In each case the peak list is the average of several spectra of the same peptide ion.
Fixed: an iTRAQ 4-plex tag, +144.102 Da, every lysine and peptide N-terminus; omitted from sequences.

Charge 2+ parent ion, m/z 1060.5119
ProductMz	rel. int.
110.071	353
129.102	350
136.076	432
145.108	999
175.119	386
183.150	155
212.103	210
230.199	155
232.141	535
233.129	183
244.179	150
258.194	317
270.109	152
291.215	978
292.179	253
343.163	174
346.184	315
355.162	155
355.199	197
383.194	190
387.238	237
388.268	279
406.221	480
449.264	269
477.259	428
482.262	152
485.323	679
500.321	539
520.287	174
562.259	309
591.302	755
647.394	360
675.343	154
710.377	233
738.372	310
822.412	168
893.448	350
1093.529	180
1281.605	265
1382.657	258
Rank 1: FGGANFTSTAEAFISENGR, 0.99
PTMs: only the fixed ones
Monoisotopic mass: 2119.0092 Da
Cleavages seen: 14 of 18
Taxon: Plasmodium falciparum
Order not shown by the fragments: S8-T9, A10-E11, S15-E16
Labelled peaks:
145.108	intact tag
591.302	b(5)+
232.141	y(2)+
406.221	b(3)+
477.259	b(4)+
175.119	y(1)+
893.448	y(8)+
346.184	y(3)+
738.372	b(6)+
562.259	y(5)+
449.264	a(4)+
1281.605	y(12)+
1382.657	y(13)+
292.179	b(1)+
710.377	a(6)+
1093.529	y(10)+
822.412	y(7)+
675.343	y(6)+

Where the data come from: Species of origin: Plasmodium falciparum. Peptides were fragmented with HCD.